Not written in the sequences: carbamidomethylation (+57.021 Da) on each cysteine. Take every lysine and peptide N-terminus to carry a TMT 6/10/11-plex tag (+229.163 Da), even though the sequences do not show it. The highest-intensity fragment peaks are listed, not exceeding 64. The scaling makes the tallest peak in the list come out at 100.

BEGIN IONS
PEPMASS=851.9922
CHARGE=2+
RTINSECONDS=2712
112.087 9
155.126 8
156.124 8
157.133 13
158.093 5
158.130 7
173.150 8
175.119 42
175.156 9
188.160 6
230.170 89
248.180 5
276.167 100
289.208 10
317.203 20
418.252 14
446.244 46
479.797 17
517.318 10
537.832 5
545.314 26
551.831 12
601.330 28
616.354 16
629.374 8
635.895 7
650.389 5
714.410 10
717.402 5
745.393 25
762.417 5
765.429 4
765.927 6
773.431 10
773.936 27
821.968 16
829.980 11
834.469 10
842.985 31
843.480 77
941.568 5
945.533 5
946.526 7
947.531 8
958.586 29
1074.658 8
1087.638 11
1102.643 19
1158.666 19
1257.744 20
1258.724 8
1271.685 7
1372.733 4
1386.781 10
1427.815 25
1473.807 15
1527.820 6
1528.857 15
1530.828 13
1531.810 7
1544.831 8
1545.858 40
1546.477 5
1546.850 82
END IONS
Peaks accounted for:
| m/z | ion |
|---|---|
| 276.167 | y2 |
| 230.170 | tag ion |
| 843.480 | p-NH3^2+ |
| 446.244 | b2 |
| 175.119 | y1 |
| 842.985 | p-H2O^2+ |
| 958.586 | y6 |
| 601.330 | y5 |
| 545.314 | b3 |
| 745.393 | b5 |
| 1427.815 | b9 |
| 317.203 | b1 |
| 1257.744 | y9 |
| 1102.643 | b6 |
| 1158.666 | y8 |
| 479.797 | y6^2+ |
| 616.354 | b4 |
| 1528.857 | b10 |
| 418.252 | a2 |
| 551.831 | b6^2+ |
| 1087.638 | y7 |
| 1386.781 | y10 |
| 714.410 | b9^2+ |
| 289.208 | a1 |
| 517.318 | a3 |
| 112.087 | immonium R-NH3 |
| 629.374 | y9^2+ |
| 1074.658 | a6 |
| 941.568 | y6-NH3 |
| 158.093 | y1-NH3 |
| 717.402 | a5 |
Assignment: SEVAEKPVETR
Confidence: firm, 99%
Alternatives: none
PTMs: only the fixed ones
Elemental formula: C68[13C]8H129N17[15N]2O24
Monoisotopic mass: 1701.9667 Da
Explained intensity: 66%
Bonds covered: 8 of 10
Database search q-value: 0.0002
Species: Canis lupus
Observed mass: 1701.970 Da
Order not shown by the fragments: P7-E9

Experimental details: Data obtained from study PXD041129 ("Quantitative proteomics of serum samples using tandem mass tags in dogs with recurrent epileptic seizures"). The specimen is from Canis lupus. Conditions of this sample: material: serum. Proteolytic enzyme: trypsin. For these measurements the instrument was Q Exactive.